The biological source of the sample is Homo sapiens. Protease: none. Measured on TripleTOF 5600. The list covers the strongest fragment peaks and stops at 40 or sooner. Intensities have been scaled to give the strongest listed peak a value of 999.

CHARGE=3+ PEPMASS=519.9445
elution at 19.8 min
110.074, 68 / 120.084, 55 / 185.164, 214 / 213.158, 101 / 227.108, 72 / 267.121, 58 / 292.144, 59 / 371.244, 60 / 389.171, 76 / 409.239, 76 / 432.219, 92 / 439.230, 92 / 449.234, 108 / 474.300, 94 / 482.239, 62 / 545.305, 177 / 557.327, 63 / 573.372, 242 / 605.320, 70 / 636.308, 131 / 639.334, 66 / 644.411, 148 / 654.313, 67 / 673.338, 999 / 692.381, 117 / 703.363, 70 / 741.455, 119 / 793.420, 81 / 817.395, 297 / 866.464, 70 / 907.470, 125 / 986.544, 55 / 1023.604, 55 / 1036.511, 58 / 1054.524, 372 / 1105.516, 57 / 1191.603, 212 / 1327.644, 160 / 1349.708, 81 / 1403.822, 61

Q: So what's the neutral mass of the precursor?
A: The m/z less the proton mass (1.00728), all multiplied by 3, is 1556.812 Da.

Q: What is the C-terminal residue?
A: Residue: leucine or isoleucine (L/I).

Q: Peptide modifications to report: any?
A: No, there is none to report.

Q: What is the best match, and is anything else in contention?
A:
  VLPGHFNTFGAERL (prob. 99%)

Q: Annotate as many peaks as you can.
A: y5 (545.305) | y6 (692.381) | y7 (793.420) | y8 (907.470) | y9 (1054.524) | y10 (1191.603) | y12^2+ (673.338) | y12^3+ (449.234) | b2 (213.158) | b8 (866.464) | y9-H2O (1036.511) | y12-H2O (1327.644) | a2 (185.164) | internal-PGH (292.144) | imm H (110.074)